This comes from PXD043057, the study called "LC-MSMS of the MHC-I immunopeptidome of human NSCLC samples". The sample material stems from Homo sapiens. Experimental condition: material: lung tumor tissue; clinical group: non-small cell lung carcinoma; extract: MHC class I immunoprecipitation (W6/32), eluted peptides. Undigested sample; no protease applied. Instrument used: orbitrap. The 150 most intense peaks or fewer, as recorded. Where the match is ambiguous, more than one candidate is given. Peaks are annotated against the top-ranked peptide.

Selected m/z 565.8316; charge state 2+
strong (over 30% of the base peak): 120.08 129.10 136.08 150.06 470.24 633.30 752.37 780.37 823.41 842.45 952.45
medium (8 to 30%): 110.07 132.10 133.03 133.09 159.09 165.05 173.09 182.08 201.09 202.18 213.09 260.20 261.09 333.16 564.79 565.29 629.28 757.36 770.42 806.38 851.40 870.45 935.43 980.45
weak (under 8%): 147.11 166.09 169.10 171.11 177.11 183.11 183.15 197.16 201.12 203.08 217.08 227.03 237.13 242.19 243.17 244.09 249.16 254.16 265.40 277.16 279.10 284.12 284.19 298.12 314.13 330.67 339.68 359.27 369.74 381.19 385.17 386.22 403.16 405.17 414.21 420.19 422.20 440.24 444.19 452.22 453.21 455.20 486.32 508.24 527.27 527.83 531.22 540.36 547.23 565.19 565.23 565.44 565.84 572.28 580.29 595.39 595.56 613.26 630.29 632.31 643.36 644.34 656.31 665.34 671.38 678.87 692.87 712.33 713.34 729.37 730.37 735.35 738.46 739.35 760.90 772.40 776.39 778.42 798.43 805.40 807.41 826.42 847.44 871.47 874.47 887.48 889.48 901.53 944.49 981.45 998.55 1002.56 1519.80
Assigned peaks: 132.10 y1; 159.09 imm W; 242.19 b2; 243.17 y2-NH3; 260.20 y2; 359.27 y3; 565.84 precursor^2; 644.34 b5; 772.40 b6; 871.47 b7; 889.48 y7; 1002.56 y8
ID: KISEWQVKL
Match confidence: highly likely, 90%
Theoretical neutral mass: 1129.6495 Da
Error: -0.8 ppm
Intensity explained: 6%
Bonds covered: 6 of 8
Source protein: Telomerase protein component 1 (TEP1, Q99973)
Organism: Homo sapiens
Apparently also in the isolation window: RPTDYFAEM (2+, m/z 565.25): 150.06 y1; 254.16 b2; 279.10 y2; 470.24 b4; 633.30 b5; 780.37 b6; 851.40 b7; 980.45 b8